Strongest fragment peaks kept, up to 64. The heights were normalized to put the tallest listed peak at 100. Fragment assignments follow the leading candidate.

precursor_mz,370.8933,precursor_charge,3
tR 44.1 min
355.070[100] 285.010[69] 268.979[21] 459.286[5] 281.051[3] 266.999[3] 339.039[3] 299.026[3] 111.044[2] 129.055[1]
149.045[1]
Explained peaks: none
Top hit: KPRVNPVTSL (toss-up)

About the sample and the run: Source organism: Homo sapiens. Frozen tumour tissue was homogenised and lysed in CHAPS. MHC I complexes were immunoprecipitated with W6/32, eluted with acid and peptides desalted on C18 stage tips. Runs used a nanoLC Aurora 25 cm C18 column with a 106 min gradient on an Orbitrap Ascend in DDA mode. The experiment did not involve protease digestion of the sample. Instrument used: Orbitrap Ascend.